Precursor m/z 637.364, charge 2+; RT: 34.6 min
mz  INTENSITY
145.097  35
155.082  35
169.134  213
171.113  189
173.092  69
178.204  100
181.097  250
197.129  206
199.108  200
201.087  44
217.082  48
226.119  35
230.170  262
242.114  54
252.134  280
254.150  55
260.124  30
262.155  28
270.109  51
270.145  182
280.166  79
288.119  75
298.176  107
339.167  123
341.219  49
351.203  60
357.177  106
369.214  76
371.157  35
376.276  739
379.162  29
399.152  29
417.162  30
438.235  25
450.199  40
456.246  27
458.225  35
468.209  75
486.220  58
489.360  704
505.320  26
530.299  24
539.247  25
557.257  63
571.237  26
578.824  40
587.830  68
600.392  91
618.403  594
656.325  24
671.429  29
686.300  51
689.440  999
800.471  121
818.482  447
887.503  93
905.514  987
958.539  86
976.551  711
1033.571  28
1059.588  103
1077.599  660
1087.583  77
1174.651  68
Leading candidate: VPTASEAELK[TMT6plex]
Probability: 0.99
Calculated monoisotopic mass: 1272.7128 Da; Bonds covered: 9 of 9; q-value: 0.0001; Species: Mus musculus; Order not shown by the fragments: none
Ions assigned: y1 376.28; y2 489.36; y3 618.40; y4 689.44; y5 818.48; y6 905.51; y7 976.55; y8 1077.60; y9 1174.65; y9^2 587.83; b2 197.13; b3 298.18; b4 369.21; b5 456.25; b7 656.33; y3-H2O 600.39; y4-H2O 671.43; y5-H2O 800.47; y6-H2O 887.50; y7-H2O 958.54; y8-H2O 1059.59; y8-H2O^2 530.30; y9-H2O^2 578.82; b3-H2O 280.17; b4-H2O 351.20; b5-H2O 438.24; a2 169.13; a4 341.22; internal-TA-CO 145.10; internal-TA-H2O 155.08; internal-PT-CO 171.11; internal-TA 173.09; internal-PT-H2O 181.10; internal-PT 199.11; internal-EA 201.09; internal-SE 217.08; internal-TAS-H2O 242.11; internal-PTA-H2O 252.13; internal-TAS 260.12; internal-ASE-H2O 270.11; internal-PTA 270.15; internal-ASE 288.12; internal-PTAS 357.18; internal-SEAE 417.16; internal-PTASE 486.22; internal-PTASEA 557.26; intact tag 230.17

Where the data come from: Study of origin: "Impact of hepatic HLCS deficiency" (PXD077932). Sample organism: Mus musculus. The sample: run type: fraction series; material: liver; genotype: Hlcs floxed; time: 24 h fasted; tmt mix: eGFP-injected control and iCre-injected Hlcs liver knockout; fraction: 5. Protease: trypsin. Note that the data were acquired on Orbitrap Fusion Lumos with HCD fragmentation.